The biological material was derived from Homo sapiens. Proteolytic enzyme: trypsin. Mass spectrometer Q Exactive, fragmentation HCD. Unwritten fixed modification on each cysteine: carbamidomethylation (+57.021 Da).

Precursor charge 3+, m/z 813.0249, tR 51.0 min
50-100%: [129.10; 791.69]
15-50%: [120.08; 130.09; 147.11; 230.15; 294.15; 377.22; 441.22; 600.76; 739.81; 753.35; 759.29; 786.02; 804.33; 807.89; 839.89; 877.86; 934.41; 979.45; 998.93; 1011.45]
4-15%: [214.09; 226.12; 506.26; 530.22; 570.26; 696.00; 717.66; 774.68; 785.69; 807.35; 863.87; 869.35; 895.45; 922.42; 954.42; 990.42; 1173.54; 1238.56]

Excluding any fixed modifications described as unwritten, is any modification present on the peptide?
Yes. Reportable: oxidation on M19.

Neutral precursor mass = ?
2436.053 Da, i.e. (m/z − 1.00728) × 3.

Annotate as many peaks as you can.
129.10 is y1-H2O; 791.69 is prec-CH4SO^3; 120.08 is immonium F; 979.45 is y16-CH4SO^2; 877.86 is b15^2; 294.15 is y2; 807.89 is y13-CH4SO^2; 441.22 is y3; 998.93 is b17^2; 804.33 is b14^2; 147.11 is y1; 759.29 is b7; 377.22 is y3-CH4SO; 1011.45 is y16^2; 230.15 is y2-CH4SO; 600.76 is b11^2; 839.89 is y13^2; 739.81 is b13^2; 130.09 is y1-NH3; 934.41 is b16^2; 807.35 is prec-NH3^3; 922.42 is y15-CH4SO^2; 774.68 is y19^3; 869.35 is b15-NH3^2; 570.26 is y4; 1173.54 is y9-CH4SO; 954.42 is y15^2; 530.22 is b5; 506.26 is y4-CH4SO; 895.45 is y7-CH4SO; 990.42 is b17-NH3^2

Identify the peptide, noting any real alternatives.
DGDKNNDGRIDYDEFLEFM(ox)K, probability 99%